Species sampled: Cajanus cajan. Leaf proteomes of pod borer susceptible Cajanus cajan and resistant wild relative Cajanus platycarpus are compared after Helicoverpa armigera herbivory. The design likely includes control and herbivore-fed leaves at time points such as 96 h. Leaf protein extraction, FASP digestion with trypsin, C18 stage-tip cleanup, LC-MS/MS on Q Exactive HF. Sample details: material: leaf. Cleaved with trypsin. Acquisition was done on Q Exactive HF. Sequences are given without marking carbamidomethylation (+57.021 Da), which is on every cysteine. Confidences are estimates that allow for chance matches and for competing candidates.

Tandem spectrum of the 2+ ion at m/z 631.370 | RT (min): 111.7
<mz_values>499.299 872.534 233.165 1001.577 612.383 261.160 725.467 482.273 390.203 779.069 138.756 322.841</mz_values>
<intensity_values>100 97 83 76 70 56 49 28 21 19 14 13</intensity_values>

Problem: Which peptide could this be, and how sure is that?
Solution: FLEFLLPNIR - confident

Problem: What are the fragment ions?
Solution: 233.165 [a2+]; 261.160 [b2+]; 390.203 [b3+]; 482.273 [y4-NH3+]; 499.299 [y4+]; 612.383 [y5+]; 725.467 [y6+]; 872.534 [y7+]; 1001.577 [y8+]

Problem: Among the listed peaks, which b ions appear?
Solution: b2 and b3.